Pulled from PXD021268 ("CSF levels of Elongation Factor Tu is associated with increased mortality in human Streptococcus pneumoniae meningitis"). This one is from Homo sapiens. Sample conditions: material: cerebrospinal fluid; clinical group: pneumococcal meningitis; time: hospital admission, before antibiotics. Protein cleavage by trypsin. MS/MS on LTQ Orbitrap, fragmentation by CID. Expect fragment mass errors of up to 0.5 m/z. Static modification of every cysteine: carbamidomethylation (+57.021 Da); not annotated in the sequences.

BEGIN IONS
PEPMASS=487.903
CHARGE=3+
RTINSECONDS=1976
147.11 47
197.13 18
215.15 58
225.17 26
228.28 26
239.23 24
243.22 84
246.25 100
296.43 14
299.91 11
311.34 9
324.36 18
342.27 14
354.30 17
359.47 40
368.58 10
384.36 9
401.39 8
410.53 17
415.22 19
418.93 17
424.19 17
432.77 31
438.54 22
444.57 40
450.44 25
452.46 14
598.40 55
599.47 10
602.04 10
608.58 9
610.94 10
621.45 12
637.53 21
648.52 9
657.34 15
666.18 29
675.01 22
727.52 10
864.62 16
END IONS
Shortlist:
1. LQHLENELTHDI 99%
Theoretical neutral mass: 1460.7260 Da
Bonds covered: 8 of 11
From protein: Alpha-1-antitrypsin (SERPINA1, P01009)
Location: 284-295
Species: Homo sapiens
Measured neutral mass: 1460.687 Da
Specificity: one end was not made by the enzyme
Residues the ladder does not order: H3-E5, D11-I12
Fragment assignments: 225.17 [b2-NH3] | 243.22 [y4^2] | 299.91 [y5^2] | 311.34 [b5^2] | 359.47 [b6-H2O^2] | 368.58 [b6^2] | 384.36 [y3] | 432.77 [b7^2] | 450.44 [y11^3] | 598.40 [y5] | 599.47 [y5 13C] | 608.58 [b10^2] | 610.94 [y10^2] | 621.45 [b5] | 675.01 [y11^2] | 727.52 [y6] | 864.62 [b7]